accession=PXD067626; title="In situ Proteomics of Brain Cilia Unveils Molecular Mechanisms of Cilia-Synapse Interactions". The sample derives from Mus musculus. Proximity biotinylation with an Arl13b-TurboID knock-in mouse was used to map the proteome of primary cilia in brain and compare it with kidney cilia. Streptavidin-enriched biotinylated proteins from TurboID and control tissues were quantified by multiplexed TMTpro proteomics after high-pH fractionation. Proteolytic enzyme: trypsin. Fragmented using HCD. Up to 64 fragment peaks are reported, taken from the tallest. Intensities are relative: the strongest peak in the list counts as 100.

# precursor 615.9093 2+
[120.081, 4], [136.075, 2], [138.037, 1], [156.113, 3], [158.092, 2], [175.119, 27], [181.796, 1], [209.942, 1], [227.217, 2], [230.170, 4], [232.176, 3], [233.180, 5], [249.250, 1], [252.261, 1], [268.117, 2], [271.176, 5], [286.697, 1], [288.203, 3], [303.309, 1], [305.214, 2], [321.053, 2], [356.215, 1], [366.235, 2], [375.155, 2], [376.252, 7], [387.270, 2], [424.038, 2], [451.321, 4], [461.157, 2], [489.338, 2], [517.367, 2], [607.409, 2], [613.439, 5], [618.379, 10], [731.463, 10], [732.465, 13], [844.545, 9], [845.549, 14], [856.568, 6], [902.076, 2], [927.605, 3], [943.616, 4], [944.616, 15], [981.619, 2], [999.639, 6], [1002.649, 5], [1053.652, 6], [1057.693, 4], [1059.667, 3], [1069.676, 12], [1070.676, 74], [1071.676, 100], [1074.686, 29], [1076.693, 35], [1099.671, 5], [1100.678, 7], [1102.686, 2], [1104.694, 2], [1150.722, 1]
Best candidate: [+304.2071]-ALELLVIR [0.99]
Modifications: a TMTpro tag on the N-terminus | Elemental formula: C51[13C]7H104N12[15N]2O14 | Cleavages seen: 7 of 7 | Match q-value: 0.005 | Protein match: Guanylate cyclase soluble subunit beta-1 (Gucy1b1, O54865) | Protein positions: 8-15 | Taxon: Mus musculus | Measured neutral mass: 1229.804 Da | Peptide ends: one end was not made by the enzyme | Residues the ladder does not order: none
Annotation: 175.119 is y1, 731.463 is b4, 618.379 is b3, 844.545 is b5, 376.252 is b1, 271.176 is y2-NH3, 613.439 is y5, 943.616 is b6, 288.203 is y2, 158.092 is y1-NH3, 305.214 is cleaved tag, 387.270 is y3, 489.338 is b2